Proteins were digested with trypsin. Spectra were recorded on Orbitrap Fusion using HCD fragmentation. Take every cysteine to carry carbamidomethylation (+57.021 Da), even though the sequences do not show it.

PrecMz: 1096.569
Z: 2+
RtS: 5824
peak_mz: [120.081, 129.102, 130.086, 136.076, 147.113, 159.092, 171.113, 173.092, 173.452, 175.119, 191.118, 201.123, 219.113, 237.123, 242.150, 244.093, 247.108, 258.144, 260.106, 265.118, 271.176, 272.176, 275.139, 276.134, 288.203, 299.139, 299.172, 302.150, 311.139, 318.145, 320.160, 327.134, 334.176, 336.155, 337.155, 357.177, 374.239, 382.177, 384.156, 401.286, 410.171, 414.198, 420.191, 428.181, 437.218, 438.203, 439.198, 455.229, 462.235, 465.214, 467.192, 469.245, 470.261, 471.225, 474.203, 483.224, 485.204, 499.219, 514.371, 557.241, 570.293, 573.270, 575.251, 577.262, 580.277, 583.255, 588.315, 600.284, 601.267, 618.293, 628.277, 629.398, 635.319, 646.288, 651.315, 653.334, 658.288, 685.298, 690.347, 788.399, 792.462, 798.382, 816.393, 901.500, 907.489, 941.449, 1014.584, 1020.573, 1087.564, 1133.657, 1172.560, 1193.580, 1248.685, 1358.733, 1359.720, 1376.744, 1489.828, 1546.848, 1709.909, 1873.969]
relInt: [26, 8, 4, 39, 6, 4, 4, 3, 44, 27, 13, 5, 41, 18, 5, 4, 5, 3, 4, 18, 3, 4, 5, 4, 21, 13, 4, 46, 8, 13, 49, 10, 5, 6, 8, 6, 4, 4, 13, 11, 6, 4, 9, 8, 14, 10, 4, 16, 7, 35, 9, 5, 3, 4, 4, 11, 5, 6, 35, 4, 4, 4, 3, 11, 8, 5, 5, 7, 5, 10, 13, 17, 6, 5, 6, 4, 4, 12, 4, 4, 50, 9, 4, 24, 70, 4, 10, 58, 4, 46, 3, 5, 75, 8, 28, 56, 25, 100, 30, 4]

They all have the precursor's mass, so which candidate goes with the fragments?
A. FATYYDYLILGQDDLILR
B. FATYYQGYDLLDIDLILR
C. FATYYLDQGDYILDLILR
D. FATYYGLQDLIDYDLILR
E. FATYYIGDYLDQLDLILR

Choose D, FATYYGLQDLIDYDLILR. Matched fragment ions of the b and y series: 11 for A, 11 for B, 12 for C, 20 for D and 13 for E.

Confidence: confident
Fragment assignments: y(1) (175.12) | y(2) (288.20) | y(3) (401.29) | y(4) (514.37) | y(5) (629.40) | y(6) (792.46) | y(7) (907.49) | y(8) (1020.57) | y(9) (1133.66) | y(10) (1248.69) | y(11) (1376.74) | y(12) (1489.83) | y(13) (1546.85) | y(14) (1709.91) | b(2) (219.11) | b(3) (320.16) | b(4) (483.22) | b(5) (646.29) | b(7) (816.39) | b(10) (1172.56) | y(2)-NH3 (271.18) | y(11)-H2O (1358.73) | y(11)-NH3 (1359.72) | b(3)-H2O (302.15) | b(4)-H2O (465.21) | b(5)-H2O (628.28) | b(6)-H2O (685.30) | b(7)-H2O (798.38) | a(2) (191.12) | a(4) (455.23) | a(5) (618.29) | a(7) (788.40) | p-H2O++ (1087.56) | internal-GL (171.11) | internal-AT (173.09) | internal-TY-CO (237.12) | internal-LQ (242.15) | internal-QD (244.09) | internal-TY-H2O (247.11) | internal-TY (265.12) | internal-YY-CO (299.14) | internal-GLQ (299.17) | internal-ATY-H2O (318.15) | internal-YY (327.13) | internal-YGL (334.18) | internal-ATY (336.16) | internal-LQD (357.18) | internal-YYG (384.16) | internal-TYY-H2O (410.17) | internal-GLQD (414.20) | internal-TYY (428.18) | internal-YGLQ (462.24) | internal-LQDL (470.26) | internal-TYYG (485.20) | internal-ATYY (499.22) | F immonium (120.08) | Y immonium (136.08)